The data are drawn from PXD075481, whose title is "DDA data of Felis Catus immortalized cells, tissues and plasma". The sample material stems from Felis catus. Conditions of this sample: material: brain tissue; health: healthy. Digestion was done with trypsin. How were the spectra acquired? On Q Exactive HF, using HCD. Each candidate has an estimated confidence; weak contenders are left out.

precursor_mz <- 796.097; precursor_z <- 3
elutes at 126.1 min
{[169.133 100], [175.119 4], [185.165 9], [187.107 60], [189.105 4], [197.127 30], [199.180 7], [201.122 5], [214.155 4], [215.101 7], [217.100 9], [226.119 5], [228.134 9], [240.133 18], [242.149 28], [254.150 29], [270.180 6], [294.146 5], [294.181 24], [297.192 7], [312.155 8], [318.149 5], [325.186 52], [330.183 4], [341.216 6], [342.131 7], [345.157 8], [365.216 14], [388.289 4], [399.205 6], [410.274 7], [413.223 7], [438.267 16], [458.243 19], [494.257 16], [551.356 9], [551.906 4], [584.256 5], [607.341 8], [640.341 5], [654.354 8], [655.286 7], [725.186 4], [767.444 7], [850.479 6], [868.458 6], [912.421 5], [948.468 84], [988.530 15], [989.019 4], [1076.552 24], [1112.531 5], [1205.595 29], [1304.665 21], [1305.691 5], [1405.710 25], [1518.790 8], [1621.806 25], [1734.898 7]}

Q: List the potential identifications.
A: DVPVGAIICITVEKPEDIEAFK [secure]

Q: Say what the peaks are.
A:
169.133: internal VP-CO
948.468: y8
187.107: a2
325.186: internal PVGA
197.127: internal VP
1205.595: y10
254.150: internal PVG
242.149: internal GAI
1621.806: y14
1405.710: y12
1076.552: y9
294.181: y2
1304.665: y11
438.267: internal PVGAI
494.257: y4
988.530: y18 2+
365.216: y3
228.134: internal VGA
551.356: internal PVGAII
217.100: internal IC
1518.790: y13
607.341: y5
312.155: b3
655.286: internal PEDIEA
342.131: internal PED
1734.898: y15
215.101: b2
341.216: internal VGAI
868.458: b9
201.122: internal TV
294.146: b3-H2O
584.256: internal PEDIE
330.183: internal IIC
189.105: internal IC-CO

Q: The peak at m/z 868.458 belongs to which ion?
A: Identity of m/z 868.458: b9 - the first 9 residues (DVPVGAIIC), charge 1+.

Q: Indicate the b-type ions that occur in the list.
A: b2, b3 and b9.

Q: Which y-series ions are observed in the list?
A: y2, y3, y4, y5, y8, y9, y10, y11, y12, y13, y14, y15 and y18.